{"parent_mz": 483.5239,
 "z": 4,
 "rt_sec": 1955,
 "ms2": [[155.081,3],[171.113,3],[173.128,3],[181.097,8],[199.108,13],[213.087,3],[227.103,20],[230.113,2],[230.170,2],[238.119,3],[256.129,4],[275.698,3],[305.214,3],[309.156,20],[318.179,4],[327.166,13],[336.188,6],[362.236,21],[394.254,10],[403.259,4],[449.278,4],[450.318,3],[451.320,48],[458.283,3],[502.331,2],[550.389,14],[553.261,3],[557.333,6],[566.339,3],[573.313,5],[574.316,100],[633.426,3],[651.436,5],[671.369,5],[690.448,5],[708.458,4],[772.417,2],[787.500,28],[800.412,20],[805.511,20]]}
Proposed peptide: [TMTpro]-GPDPEPTQPGTVK[TMTpro]
Match confidence: 99%
Mods: a TMTpro tag on the N-terminus and a TMTpro tag on K13 | Molecular formula: C73[13C]14H141N17[15N]4O27 | Precursor mass error: +0.4 ppm | Intensity explained: 93% | Bonds covered: 9 of 12 | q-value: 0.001 | Protein's organism: Mus musculus
Assignments:
- b3+, 574.316
- y1+, 451.320
- y5-H2O+, 787.500
- b1+, 362.236
- int(PTQ-H2O), 309.156
- y5+, 805.511
- b5+, 800.412
- int(PE), 227.103
- y2+, 550.389
- int(PT), 199.108
- int(PTQ), 327.166
- y5-H2O++, 394.254
- int(PT-H2O), 181.097
- y8-H2O++, 557.333
- b4+, 671.369
- y3+, 651.436
- y4-H2O+, 690.448
- int(PGT), 256.129
- y5++, 403.259
- y4+, 708.458
- int(PGT-H2O), 238.119
- y6-H2O++, 458.283
- int(PG), 155.081
- int(PD), 213.087
- int(PT-CO), 171.113
- y8++, 566.339
- int(PEPTQ), 553.261
- y2++, 275.698
- cleaved tag, 305.214
- y3-H2O+, 633.426
- int(TQ), 230.113
- a5+, 772.417

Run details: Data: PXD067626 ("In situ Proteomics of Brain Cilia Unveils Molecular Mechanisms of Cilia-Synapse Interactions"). This one is from Mus musculus. The peptides come from proteins digested with trypsin. Precursors were fragmented using HCD.